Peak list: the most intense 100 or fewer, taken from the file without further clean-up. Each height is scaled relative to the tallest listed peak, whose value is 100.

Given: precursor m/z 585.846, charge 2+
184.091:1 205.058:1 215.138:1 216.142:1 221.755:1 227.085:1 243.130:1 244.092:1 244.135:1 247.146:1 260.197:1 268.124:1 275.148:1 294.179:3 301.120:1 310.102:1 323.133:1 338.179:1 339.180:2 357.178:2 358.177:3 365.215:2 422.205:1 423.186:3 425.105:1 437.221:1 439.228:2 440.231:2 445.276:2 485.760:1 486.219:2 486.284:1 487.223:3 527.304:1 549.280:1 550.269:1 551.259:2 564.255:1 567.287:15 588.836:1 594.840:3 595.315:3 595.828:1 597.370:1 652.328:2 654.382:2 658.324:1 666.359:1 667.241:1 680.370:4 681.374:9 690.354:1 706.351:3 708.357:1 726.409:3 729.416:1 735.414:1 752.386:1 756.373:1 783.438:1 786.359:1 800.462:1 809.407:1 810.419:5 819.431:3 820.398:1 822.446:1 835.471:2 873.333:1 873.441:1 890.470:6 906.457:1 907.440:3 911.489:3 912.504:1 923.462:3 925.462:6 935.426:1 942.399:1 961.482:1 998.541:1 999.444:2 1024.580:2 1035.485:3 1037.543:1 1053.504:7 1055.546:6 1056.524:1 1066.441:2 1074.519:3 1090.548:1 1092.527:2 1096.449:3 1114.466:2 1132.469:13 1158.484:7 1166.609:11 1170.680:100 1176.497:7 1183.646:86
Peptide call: RVVELEGQLK - high
Modified residues: none | Chemical formula: C51H91N15O16 | Theoretical neutral mass: 1169.6768 Da | Share of listed intensity explained: 27% | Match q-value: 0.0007 | Protein match: Uveal autoantigen with coiled-coil domains and ankyrin repeats (Uaca, Q8CGB3) | Protein's organism: Mus musculus | Order not fixed by the main ion series: R1-L5
Interpreted peaks: 1170.680 -> precursor | 911.489 -> b8 | 726.409 -> b6 | 1024.580 -> b9 | 445.276 -> y4 | 783.438 -> b7 | 597.370 -> b5 | 260.197 -> y2

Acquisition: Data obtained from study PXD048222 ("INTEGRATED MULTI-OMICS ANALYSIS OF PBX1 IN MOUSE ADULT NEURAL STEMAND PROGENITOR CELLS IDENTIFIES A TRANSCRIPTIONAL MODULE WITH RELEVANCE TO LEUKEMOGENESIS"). The biological source of the sample is Mus musculus. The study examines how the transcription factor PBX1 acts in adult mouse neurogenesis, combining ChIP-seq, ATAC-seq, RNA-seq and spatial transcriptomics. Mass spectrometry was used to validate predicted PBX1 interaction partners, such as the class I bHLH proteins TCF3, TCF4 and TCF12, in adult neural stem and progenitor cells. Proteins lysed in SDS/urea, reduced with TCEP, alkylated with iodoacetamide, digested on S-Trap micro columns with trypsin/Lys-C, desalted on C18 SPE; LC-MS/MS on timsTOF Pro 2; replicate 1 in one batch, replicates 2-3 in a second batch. The proteins were cleaved with trypsin. The measurements were made on timsTOF Pro 2. Fragment m/z values are singly charged equivalents where a charge could be assigned, and as recorded otherwise.